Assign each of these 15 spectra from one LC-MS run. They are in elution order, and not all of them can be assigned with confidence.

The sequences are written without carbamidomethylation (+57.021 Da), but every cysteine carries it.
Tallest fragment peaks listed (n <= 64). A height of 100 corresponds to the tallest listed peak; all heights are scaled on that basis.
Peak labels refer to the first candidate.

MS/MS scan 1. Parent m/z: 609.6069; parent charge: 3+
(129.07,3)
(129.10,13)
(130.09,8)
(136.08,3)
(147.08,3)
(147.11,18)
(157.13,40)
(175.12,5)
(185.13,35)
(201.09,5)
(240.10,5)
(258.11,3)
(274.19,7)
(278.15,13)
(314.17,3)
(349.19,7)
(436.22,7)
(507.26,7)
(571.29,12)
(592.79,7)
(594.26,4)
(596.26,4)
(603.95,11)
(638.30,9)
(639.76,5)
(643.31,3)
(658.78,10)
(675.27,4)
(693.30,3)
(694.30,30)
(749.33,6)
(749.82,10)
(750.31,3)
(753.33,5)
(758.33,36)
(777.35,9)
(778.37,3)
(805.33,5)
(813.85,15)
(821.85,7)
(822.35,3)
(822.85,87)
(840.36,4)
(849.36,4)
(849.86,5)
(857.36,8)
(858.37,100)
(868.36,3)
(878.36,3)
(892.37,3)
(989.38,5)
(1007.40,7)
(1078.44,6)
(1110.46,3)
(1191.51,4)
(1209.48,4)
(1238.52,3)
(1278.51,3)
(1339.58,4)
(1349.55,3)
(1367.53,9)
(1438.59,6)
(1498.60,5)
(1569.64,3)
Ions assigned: 147.11 (y1 +K) | 278.15 (y2 +M) | 349.19 (y3 +A) | 436.22 (y4 +S) | 507.26 (y5 +A) | 693.30 (y12++) | 821.85 (y14++ +EQ) | 857.36 (y15++ +A) | 185.13 (b2 +LA) | 314.17 (b3 +E) | 129.10 (y1-H2O) | 130.09 (y1-NH3) | 157.13 (a2) | 136.08 (Y immonium)
Potential peptides:
1. LAEQAE[-18.0106]RYDDM[+15.9949]ASAMK: 35%
2. LAEQAERYD[-18.0106]DM[+15.9949]ASAMK: 30%
3. LAEQAERYDD[-18.0106]M[+15.9949]ASAMK: 25%
Measured neutral mass: 1825.799 Da

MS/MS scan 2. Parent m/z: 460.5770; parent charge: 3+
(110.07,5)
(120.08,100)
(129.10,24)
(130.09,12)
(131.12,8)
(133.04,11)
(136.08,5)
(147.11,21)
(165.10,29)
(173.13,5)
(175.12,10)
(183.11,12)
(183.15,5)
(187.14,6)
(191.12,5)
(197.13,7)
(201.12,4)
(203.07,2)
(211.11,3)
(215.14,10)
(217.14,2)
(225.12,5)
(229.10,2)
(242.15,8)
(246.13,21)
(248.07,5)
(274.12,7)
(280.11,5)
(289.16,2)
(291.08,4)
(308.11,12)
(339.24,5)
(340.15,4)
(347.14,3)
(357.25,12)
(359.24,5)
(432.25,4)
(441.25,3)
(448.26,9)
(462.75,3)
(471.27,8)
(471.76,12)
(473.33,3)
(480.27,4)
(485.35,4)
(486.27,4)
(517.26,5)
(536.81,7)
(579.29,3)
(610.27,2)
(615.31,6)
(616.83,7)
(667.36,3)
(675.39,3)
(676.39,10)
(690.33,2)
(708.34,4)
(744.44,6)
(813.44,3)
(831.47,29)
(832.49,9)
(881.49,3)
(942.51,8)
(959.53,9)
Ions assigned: 147.11 (y1 +K) | 357.25 (y3 +PL) | 485.35 (y4 +K) | 744.44 (y6 +CV) | 831.47 (y7 +S) | 959.53 (y8 +Q) | 480.27 (y8++) | 536.81 (y9++ +L) | 616.83 (y10++ +C) | 308.11 (b2 +FC) | 129.10 (y1-H2O) | 130.09 (y1-NH3) | 339.24 (y3-H2O) | 942.51 (y8-NH3) | 471.27 (y8-H2O++) | 471.76 (y8-NH3++) | 280.11 (a2) | 242.15 (internal LQ) | 246.13 (internal CL-CO) | 248.07 (internal SC) | 274.12 (internal CL) | 347.14 (internal SCV) | 120.08 (F immonium) | 133.04 (C(cam) immonium)
Potential peptides:
1. FCLQSCVKPLK: 99%
Elemental formula: C61H102N16O16S2; Measured neutral mass: 1378.709 Da; Specificity: one end was not made by the enzyme

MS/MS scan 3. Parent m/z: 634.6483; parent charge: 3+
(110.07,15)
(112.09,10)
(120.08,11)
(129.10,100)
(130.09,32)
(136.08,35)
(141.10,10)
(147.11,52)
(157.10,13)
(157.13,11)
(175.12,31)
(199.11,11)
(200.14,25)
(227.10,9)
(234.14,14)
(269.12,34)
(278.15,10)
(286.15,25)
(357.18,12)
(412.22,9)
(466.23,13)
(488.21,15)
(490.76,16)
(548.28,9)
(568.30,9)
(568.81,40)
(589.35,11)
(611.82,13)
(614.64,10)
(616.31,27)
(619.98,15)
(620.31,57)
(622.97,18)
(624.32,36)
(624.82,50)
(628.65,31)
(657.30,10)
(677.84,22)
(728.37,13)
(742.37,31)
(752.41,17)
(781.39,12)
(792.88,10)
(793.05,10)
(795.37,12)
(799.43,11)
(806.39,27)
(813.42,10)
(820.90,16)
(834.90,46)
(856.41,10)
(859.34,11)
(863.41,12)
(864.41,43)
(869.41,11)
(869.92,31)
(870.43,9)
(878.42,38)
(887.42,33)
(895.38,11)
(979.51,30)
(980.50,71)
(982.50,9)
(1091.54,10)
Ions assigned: 147.11 (y1 +K) | 234.14 (y2 +S) | 657.30 (y11++) | 795.37 (y13++ +IY) | 157.10 (b1 +[+43.0058]-L) | 589.35 (b4 +RIY) | 752.41 (b5 +Y) | 677.84 (b10++) | 742.37 (b11++ +E) | 806.39 (b12++ +Q) | 834.90 (b13++ +G) | 878.42 (b14++ +S) | 130.09 (y1-NH3) | 864.41 (y14-H2O++) | 611.82 (b9-NH3++) | 869.41 (b14-H2O++) | 869.92 (b14-NH3++) | 129.10 (a1) | 628.65 (precursor-H2O+++) | 286.15 (internal ER) | 112.09 (R-NH3 immonium) | 136.08 (Y immonium)
Potential peptides:
1. [+43.0058]-LRIYYTTERDEQGSK: 65%
Measured neutral mass: 1900.923 Da

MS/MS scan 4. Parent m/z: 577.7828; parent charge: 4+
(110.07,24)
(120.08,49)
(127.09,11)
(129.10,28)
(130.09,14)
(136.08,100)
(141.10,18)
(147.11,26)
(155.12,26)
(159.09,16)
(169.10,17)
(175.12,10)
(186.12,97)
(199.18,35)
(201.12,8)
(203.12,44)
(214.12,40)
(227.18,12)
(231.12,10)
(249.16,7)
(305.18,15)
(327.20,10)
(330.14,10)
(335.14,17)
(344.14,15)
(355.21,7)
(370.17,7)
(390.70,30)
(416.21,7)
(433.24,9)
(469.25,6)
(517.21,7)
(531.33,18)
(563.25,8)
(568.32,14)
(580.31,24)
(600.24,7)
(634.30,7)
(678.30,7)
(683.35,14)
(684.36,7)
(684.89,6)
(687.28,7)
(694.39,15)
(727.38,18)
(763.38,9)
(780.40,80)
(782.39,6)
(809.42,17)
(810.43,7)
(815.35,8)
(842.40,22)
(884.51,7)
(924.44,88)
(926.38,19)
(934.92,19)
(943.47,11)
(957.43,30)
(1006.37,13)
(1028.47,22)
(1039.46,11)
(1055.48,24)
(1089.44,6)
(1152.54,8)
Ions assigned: 147.11 (y1 +K) | 355.21 (y3 +HA) | 469.25 (y4 +N) | 568.32 (y5 +V) | 683.35 (y6 +D) | 780.40 (y7 +P) | 390.70 (y7++) | 943.47 (y8 +Y) | 934.92 (y16++) | 214.12 (b2 +NV) | 327.20 (b3 +I) | 129.10 (y1-H2O) | 130.09 (y1-NH3) | 201.12 (y2-NH3) | 763.38 (y7-NH3) | 186.12 (a2) | 199.18 (internal II-CO) | 227.18 (internal II) | 110.07 (H immonium) | 136.08 (Y immonium) | 159.09 (W immonium)
Potential peptides:
1. NVIIWGNHS[+27.9949]STQYPDVNHAK: 35%
2. NVIIWGNHSS[+27.9949]TQYPDVNHAK: 35%
3. NVIIWGNHSST[+27.9949]QYPDVNHAK: 15%
Measured neutral mass: 2307.102 Da

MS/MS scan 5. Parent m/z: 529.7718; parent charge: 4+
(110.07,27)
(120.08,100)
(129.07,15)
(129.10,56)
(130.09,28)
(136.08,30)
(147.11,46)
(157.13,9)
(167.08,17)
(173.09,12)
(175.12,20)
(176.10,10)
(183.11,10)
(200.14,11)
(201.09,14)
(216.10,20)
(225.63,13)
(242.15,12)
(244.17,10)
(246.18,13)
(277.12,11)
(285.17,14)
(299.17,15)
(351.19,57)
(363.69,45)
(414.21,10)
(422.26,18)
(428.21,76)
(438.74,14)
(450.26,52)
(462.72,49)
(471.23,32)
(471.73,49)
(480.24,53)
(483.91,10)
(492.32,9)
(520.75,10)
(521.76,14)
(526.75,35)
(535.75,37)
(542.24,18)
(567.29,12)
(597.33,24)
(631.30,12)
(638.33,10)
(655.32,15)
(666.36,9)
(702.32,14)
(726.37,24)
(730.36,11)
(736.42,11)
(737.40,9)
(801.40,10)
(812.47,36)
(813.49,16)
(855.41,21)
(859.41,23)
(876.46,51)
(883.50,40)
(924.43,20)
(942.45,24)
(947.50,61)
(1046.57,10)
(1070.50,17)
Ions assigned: 147.11 (y1 +K) | 246.18 (y2 +V) | 492.32 (y4 +FV) | 876.46 (y8) | 438.74 (y8++) | 947.50 (y9 +A) | 1046.57 (y10 +V) | 351.19 (b3 +RGH) | 176.10 (b3++) | 450.26 (b4 +V) | 225.63 (b4++) | 597.33 (b5 +F) | 299.17 (b5++) | 726.37 (b6 +E) | 363.69 (b6++) | 855.41 (b7 +E) | 428.21 (b7++) | 942.45 (b8 +S) | 471.73 (b8++) | 1070.50 (b9 +Q) | 535.75 (b9++) | 129.10 (y1-H2O) | 130.09 (y1-NH3) | 812.47 (y8-CH4SO) | 883.50 (y9-CH4SO) | 924.43 (b8-H2O) | 462.72 (b8-H2O++) | 526.75 (b9-H2O++) | 730.36 (b14-H2O++) | 422.26 (a4) | 129.07 (internal AG) | 216.10 (internal SQ) | 277.12 (internal FE) | 110.07 (H immonium) | 120.08 (F immonium)
Potential peptides:
1. RGHVFEESQVAGT[-18.0106]PM[+15.9949]FVVK: 80%
2. RGHVFEESQVAGT[-18.0106]P[+15.9949]MFVVK: 5%
Measured neutral mass: 2115.058 Da

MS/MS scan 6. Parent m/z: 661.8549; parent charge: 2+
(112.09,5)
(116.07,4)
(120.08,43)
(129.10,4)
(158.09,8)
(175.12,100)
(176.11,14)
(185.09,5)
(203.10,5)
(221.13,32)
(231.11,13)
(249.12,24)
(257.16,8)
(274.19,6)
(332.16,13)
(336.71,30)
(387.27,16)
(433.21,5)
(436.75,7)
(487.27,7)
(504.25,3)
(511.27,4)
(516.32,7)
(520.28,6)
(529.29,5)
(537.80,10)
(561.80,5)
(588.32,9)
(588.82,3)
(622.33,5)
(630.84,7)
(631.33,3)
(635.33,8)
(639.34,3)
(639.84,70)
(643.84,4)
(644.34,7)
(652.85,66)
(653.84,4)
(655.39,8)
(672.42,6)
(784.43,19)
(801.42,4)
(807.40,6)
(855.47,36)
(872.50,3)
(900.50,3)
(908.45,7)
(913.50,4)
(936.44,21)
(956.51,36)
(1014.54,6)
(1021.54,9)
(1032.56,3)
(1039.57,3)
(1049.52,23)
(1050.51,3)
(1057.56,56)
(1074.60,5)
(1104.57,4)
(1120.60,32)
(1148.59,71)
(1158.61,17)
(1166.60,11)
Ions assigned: 175.12 (y1 +R) | 274.19 (y2 +V) | 387.27 (y3 +I) | 516.32 (y4 +E) | 672.42 (y5 +R) | 336.71 (y5++) | 872.50 (y7 +AE) | 436.75 (y7++) | 487.27 (y8++ +T) | 1074.60 (y9 +T) | 537.80 (y9++) | 588.32 (y10++ +T) | 249.12 (b2 +FT) | 807.40 (b7) | 936.44 (b8 +E) | 1049.52 (b9 +I) | 1148.59 (b10 +V) | 158.09 (y1-NH3) | 257.16 (y2-NH3) | 655.39 (y5-NH3) | 784.43 (y6-NH3) | 855.47 (y7-NH3) | 956.51 (y8-NH3) | 1057.56 (y9-NH3) | 529.29 (y9-NH3++) | 1158.61 (y10-NH3) | 231.11 (b2-H2O) | 332.16 (b3-H2O) | 433.21 (b4-H2O) | 504.25 (b5-H2O) | 221.13 (a2) | 908.45 (a8) | 1021.54 (a9) | 1120.60 (a10) | 652.85 (precursor-H2O++) | 185.09 (internal TT-H2O) | 203.10 (internal TT) | 112.09 (R-NH3 immonium) | 120.08 (F immonium)
Potential peptides:
1. FTTTAEREIVR: 99%
Elemental formula: C57H95N17O19; Measured neutral mass: 1321.695 Da; Specificity: one end was not made by the enzyme

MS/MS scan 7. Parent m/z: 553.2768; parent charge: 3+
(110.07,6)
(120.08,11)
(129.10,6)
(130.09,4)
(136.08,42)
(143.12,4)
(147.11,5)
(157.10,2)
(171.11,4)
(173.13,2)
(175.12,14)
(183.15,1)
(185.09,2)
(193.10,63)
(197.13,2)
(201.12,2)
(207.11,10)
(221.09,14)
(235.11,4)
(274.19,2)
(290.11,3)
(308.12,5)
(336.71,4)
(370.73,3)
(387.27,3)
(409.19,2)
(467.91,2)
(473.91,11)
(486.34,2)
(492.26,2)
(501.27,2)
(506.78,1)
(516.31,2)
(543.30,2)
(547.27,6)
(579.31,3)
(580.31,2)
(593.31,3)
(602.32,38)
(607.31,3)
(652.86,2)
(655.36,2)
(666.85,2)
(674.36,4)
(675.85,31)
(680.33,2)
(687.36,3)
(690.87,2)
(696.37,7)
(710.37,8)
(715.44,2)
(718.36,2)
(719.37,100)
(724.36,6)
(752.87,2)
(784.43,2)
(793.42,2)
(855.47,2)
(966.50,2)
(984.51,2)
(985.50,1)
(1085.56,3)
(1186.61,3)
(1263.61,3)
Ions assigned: 175.12 (y1 +R) | 274.19 (y2 +V) | 387.27 (y3 +I) | 516.31 (y4 +E) | 336.71 (y5++ +R) | 501.27 (y8++ +T[+27.9949]AE) | 602.32 (y10++ +TT) | 675.85 (y11++ +F) | 719.37 (y12++ +S) | 221.09 (b2 +GY) | 308.12 (b3 +S) | 784.43 (y6-NH3) | 855.47 (y7-NH3) | 984.51 (y8-NH3) | 492.26 (y8-H2O++) | 1085.56 (y9-NH3) | 1186.61 (y10-NH3) | 593.31 (y10-H2O++) | 666.85 (y11-H2O++) | 710.37 (y12-H2O++) | 290.11 (b3-H2O) | 193.10 (a2) | 547.27 (precursor-H2O+++) | 207.11 (internal SF-CO) | 235.11 (internal SF) | 120.08 (F immonium) | 136.08 (Y immonium)
Potential peptides:
1. GYSFTTT[+27.9949]AEREIVR: 90%
Elemental formula: C72H112N20O25; Measured neutral mass: 1656.809 Da

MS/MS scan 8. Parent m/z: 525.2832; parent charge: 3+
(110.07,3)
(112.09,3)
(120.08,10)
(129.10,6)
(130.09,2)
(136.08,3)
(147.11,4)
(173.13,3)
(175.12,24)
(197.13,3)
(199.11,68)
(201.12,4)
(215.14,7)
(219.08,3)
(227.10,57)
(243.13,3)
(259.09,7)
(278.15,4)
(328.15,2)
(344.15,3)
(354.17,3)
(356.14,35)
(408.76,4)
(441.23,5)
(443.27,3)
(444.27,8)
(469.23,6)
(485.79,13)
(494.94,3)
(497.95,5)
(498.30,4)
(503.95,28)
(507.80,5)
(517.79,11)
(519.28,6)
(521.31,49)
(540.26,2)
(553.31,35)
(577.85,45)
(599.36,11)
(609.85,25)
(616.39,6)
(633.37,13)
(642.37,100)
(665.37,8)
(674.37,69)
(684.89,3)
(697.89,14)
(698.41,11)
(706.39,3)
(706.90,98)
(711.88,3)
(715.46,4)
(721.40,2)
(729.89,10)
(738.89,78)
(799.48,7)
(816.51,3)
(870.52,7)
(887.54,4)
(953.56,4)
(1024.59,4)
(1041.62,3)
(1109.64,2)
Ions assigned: 175.12 (y1 +R) | 616.39 (y5) | 715.46 (y6 +V) | 816.51 (y7 +T) | 408.76 (y7++) | 887.54 (y8 +A) | 444.27 (y8++) | 517.79 (y9++ +M[+15.9949]) | 553.31 (y10++ +A) | 609.85 (y11++ +I) | 674.37 (y12++ +E) | 738.89 (y13++ +E) | 227.10 (b2 +PE) | 356.14 (b3 +E) | 469.23 (b4 +I) | 540.26 (b5 +A) | 599.36 (y5-NH3) | 799.48 (y7-NH3) | 870.52 (y8-NH3) | 485.79 (y9-CH4SO++) | 1041.62 (y10-CH4SO) | 521.31 (y10-CH4SO++) | 577.85 (y11-CH4SO++) | 642.37 (y12-CH4SO++) | 665.37 (y12-H2O++) | 706.90 (y13-CH4SO++) | 729.89 (y13-H2O++) | 199.11 (a2) | 328.15 (a3) | 441.23 (a4) | 503.95 (precursor-CH4SO+++) | 519.28 (precursor-H2O+++) | 173.13 (internal TV-CO) | 201.12 (internal TV) | 215.14 (internal EI-CO) | 219.08 (internal AM[+15.9949]) | 243.13 (internal EI) | 259.09 (internal EE) | 112.09 (R-NH3 immonium)
Potential peptides:
1. PEEIAM[+15.9949]ATVTALRR: 99%
Elemental formula: C66H116N20O22S; Measured neutral mass: 1572.828 Da; Specificity: one end was not made by the enzyme

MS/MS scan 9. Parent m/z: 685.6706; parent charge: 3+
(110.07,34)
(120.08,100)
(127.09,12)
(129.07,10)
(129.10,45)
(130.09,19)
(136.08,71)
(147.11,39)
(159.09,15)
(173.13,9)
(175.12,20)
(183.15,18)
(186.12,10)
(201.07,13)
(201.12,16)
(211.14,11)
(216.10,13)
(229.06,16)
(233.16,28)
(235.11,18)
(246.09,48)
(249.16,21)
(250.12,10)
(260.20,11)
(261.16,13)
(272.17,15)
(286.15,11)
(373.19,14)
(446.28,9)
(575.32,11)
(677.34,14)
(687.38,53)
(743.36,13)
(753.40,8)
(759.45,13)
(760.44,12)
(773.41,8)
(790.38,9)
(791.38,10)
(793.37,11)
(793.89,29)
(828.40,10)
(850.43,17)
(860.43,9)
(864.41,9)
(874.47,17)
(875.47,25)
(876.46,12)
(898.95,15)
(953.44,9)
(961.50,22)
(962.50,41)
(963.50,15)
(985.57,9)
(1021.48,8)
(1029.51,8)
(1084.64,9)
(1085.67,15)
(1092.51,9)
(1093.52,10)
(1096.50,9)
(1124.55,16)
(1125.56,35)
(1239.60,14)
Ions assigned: 147.11 (y1 +K) | 793.37 (y7) | 1021.48 (y9 +EV) | 1092.51 (y10 +A) | 790.38 (y14++) | 261.16 (b2 +FL) | 963.50 (b8) | 129.10 (y1-H2O) | 130.09 (y1-NH3) | 186.12 (y2-H2O) | 233.16 (a2) | 110.07 (H immonium) | 120.08 (F immonium) | 1093.52 (y10 isotope)
Potential peptides:
1. FLSQP[+15.9949]FQVAEVFTGHM[+15.9949]GK: 30%
2. FLSQP[+15.9949]FQVAEVFTGH[+15.9949]MGK: 10%
Measured neutral mass: 2053.990 Da

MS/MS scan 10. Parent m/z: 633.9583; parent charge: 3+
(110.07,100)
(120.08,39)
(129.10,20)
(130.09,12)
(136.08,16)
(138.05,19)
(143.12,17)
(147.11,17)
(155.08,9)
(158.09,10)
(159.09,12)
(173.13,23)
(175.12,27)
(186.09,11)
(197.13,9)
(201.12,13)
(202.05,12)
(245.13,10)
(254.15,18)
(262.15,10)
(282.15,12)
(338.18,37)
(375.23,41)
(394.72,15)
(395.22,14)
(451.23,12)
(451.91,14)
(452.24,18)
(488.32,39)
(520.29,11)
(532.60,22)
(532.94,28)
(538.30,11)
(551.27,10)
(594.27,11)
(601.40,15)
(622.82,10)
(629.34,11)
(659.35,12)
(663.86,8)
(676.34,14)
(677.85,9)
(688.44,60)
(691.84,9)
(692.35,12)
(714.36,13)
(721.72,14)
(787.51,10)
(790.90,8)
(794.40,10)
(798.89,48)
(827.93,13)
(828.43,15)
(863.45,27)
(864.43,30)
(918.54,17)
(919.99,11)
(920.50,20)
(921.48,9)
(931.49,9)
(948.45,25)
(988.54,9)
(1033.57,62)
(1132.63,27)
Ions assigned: 175.12 (y1 +R) | 245.13 (y5++) | 158.09 (y1-NH3) | 155.08 (b2-CH4SO)
Potential peptides:
1. M[+15.9949]AGAPRGGGGGGGGAGEPGGAER as its M+1 isotope: 25%
2. MAGAPRGGGGGGGGAGEP[+15.9949]GGAER as its M+1 isotope: 20%
3. CSSSLRDHERTHTGEK: 15%
Measured neutral mass: 1898.853 Da (M+1 peak)

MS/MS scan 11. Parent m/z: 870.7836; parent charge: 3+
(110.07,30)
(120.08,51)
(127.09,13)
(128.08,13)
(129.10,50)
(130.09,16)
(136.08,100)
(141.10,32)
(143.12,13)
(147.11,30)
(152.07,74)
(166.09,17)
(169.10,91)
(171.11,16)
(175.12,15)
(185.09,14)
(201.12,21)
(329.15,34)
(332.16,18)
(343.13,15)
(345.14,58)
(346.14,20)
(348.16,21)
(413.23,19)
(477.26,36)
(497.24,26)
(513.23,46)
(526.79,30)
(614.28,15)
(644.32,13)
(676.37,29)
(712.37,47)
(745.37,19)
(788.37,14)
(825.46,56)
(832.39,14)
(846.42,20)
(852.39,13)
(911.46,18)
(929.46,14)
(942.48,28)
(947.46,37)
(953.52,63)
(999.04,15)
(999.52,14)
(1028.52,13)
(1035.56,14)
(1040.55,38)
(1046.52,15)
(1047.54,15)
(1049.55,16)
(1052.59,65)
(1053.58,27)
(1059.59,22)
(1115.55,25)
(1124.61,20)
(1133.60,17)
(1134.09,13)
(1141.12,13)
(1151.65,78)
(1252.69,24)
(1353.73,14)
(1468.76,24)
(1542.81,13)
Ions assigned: 166.09 (y1 +F) | 329.15 (y2 +Y) | 513.23 (y4 +P[+15.9949]A) | 614.28 (y5 +T) | 712.37 (b7) | 825.46 (b8 +I) | 413.23 (b8++) | 953.52 (b9 +Q) | 477.26 (b9++) | 1052.59 (b10 +V) | 526.79 (b10++) | 1151.65 (b11 +V) | 1252.69 (b12 +T) | 1353.73 (b13 +T) | 1468.76 (b14 +D) | 942.48 (b18++) | 999.04 (b19++ +L) | 1049.55 (b20++ +T) | 1035.56 (b10-NH3) | 1040.55 (b20-H2O++) | 185.09 (internal P[+15.9949]A) | 201.12 (internal SL) | 348.16 (internal P[+15.9949]AY) | 120.08 (F immonium) | 136.08 (Y immonium)
Potential peptides:
1. RPNSGSLIQVVTTDGKTELTP[+15.9949]AYF: 50%
Measured neutral mass: 2609.329 Da

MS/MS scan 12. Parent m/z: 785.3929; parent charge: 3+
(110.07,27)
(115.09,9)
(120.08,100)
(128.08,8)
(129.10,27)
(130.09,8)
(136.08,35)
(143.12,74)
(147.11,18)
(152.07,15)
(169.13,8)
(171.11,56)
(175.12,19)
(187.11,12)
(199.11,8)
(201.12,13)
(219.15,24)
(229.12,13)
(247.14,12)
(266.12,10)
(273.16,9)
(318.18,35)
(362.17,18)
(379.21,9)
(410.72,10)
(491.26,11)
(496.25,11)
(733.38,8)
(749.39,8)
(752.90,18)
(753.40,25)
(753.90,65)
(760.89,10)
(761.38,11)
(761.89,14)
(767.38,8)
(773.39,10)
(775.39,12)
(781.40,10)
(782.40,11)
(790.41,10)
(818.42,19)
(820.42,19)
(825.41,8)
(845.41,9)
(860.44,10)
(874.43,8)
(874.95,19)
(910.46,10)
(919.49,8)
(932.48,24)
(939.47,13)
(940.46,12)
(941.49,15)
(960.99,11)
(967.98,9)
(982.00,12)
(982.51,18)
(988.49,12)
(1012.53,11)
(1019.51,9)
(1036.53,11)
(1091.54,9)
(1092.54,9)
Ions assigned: none
Potential peptides: no confident match
Measured neutral mass: 2353.157 Da

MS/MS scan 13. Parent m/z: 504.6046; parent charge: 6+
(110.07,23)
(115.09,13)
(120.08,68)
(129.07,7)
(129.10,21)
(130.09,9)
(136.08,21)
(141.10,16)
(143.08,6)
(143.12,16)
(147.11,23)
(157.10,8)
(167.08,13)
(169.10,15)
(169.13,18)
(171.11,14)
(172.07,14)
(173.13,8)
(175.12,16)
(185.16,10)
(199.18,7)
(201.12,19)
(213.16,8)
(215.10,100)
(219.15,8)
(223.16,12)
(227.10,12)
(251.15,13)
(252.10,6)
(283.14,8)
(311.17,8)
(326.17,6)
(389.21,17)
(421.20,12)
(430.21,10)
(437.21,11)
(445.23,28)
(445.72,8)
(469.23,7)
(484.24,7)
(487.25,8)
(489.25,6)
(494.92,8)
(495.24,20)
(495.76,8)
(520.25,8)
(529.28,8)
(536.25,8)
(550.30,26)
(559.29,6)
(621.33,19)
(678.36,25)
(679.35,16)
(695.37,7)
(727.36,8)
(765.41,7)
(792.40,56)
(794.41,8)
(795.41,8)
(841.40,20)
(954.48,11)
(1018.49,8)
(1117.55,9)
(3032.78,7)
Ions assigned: 147.11 (y1 +K) | 389.21 (y4 +AGN) | 727.36 (y8) | 841.40 (y9 +N) | 421.20 (y9++) | 954.48 (y10 +I) | 494.92 (y15+++) | 251.15 (b2 +HI) | 437.21 (b4 +AD) | 550.30 (b5 +L) | 621.33 (b6 +A) | 311.17 (b6++) | 678.36 (b7 +G) | 792.40 (b8 +N) | 445.23 (b9++ +P) | 1018.49 (b10 +E) | 1117.55 (b11 +V) | 559.29 (b11++) | 129.10 (y1-H2O) | 130.09 (y1-NH3) | 469.23 (y10-NH3++) | 223.16 (a2) | 129.07 (internal AG) | 141.10 (internal PA-CO) | 169.10 (internal PA) | 172.07 (internal GN) | 185.16 (internal VI-CO) | 213.16 (internal VI) | 227.10 (internal PE) | 326.17 (internal PEV) | 430.21 (internal PAFN) | 110.07 (H immonium) | 120.08 (F immonium)
Potential peptides:
1. HIADLAGNPEVILPVPAFNVINGGSHAGNK as its M+1 isotope: 90%
2. HIADLAGNPDLILPVPAFNVINGGSHAGNK as its M+1 isotope: 5%
Elemental formula: C135H213N39O40; Measured neutral mass: 3021.584 Da (M+1 peak)

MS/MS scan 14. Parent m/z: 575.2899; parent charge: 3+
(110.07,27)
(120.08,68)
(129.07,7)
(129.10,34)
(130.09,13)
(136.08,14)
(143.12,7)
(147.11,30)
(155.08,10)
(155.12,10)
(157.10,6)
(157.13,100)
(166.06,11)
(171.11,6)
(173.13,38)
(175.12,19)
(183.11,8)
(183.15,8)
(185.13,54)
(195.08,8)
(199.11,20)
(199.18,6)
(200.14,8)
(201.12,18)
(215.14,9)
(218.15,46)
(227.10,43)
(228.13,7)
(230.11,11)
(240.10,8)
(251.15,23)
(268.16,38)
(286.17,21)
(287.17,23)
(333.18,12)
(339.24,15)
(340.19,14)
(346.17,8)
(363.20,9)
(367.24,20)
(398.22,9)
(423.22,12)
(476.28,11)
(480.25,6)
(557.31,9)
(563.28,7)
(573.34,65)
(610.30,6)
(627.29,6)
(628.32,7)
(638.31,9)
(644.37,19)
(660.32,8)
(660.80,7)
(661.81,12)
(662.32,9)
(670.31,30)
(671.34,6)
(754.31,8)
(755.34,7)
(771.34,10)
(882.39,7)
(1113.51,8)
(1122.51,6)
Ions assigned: 147.11 (y1 +K) | 218.15 (y2 +A) | 333.18 (y3 +D) | 480.25 (y4 +F) | 771.34 (y6 +QM[+31.9898]) | 1113.51 (y9 +LTQ) | 670.31 (y11++ +PE) | 185.13 (b2 +AL) | 286.17 (b3 +T) | 129.10 (y1-H2O) | 130.09 (y1-NH3) | 200.14 (y2-H2O) | 201.12 (y2-NH3) | 754.31 (y6-NH3) | 661.81 (y11-NH3++) | 268.16 (b3-H2O) | 367.24 (b4-H2O) | 157.13 (a2) | 199.11 (internal PE-CO) | 215.14 (internal LT) | 227.10 (internal PE) | 230.11 (internal TQ) | 340.19 (internal PEL) | 120.08 (F immonium)
Potential peptides:
1. ALTVPELTQQM[+31.9898]FDAK: 90%
Elemental formula: C75H122N18O26S; Measured neutral mass: 1722.848 Da

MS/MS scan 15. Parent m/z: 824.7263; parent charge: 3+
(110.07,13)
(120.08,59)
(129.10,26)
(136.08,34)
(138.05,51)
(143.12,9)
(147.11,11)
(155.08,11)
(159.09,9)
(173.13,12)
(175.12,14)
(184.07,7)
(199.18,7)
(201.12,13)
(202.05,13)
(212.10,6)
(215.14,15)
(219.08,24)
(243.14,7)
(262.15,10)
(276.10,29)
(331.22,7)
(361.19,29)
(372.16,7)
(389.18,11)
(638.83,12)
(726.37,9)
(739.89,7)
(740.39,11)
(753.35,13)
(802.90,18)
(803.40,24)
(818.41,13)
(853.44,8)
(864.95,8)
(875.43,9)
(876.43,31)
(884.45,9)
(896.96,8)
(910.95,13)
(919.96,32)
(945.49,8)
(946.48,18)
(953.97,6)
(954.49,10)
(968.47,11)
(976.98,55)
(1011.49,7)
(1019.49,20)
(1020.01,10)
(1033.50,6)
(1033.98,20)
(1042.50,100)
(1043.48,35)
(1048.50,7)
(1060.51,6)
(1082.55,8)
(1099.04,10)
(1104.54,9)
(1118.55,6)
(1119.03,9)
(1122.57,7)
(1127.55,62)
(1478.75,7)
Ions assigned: none
Potential peptides: unidentified
Measured neutral mass: 2471.157 Da

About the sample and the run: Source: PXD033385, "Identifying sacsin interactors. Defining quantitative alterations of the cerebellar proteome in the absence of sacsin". The study covers Homo sapiens and Mus musculus. Experimental condition: strain: C57BL/6; material: cerebellum; genotype: Sacs knockout; extract: whole tissue lysate (8 M urea); method: Orbitrap Exploris 480. Cleaved with trypsin. For these spectra the fragmentation method was HCD.